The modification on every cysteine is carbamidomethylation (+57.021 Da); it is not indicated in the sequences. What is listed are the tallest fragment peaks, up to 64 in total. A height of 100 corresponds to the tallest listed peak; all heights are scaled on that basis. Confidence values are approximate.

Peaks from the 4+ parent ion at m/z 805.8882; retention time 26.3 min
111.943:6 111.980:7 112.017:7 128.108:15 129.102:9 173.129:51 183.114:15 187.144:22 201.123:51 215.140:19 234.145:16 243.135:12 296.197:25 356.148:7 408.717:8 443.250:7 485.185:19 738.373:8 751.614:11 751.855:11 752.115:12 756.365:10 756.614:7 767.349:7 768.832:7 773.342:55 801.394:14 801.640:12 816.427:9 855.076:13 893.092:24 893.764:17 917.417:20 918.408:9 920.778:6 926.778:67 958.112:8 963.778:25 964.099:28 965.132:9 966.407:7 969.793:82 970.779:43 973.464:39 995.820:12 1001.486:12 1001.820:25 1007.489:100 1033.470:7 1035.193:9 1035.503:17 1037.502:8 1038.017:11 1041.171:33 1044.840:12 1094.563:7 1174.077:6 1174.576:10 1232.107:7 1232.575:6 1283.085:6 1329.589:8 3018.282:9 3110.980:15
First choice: VTLETNTDCLKPEEDRNKENQETLESK - 90%
Mods: only the fixed ones
Chemical formula: C131H218N38O54S
Theoretical neutral mass: 3219.5201 Da
Error: +1.1 ppm
Share of listed intensity explained: 57%
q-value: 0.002
Source protein: STE20-like serine/threonine-protein kinase (Slk, O54988)
Location: 454-480
Fragment assignments:
234.145: y2
738.373: y12(2+)
973.464: y16(2+)
1037.502: y17(2+)
1174.077: y19(2+)
855.076: y21(3+)
893.092: y22(3+)
926.778: y23(3+)
969.793: y24(3+)
1007.489: y25(3+)
1041.171: y26(3+)
201.123: b2
443.250: b4
129.102: y1-H2O
816.427: y7-H2O
408.717: y7-H2O(2+)
183.114: b2-H2O
296.197: b3-H2O
173.129: a2
801.394: p-H2O(4+)
801.640: p-NH3(4+)
187.144: int TL-CO
215.140: int TL
243.135: int LE
356.148: int PEE
1174.576: y19(2+) iso1

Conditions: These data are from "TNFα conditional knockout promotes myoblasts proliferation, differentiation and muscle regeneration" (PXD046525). Organism of origin: Mus musculus. The sample: material: primary myoblasts; genotype: floxed control (Tnf flox); time: 2 days differentiation; extract: cytoplasmic protein fraction. Enzymatic digestion was performed using trypsin. The instrument was Orbitrap Exploris 480, and the fragmentation method was HCD.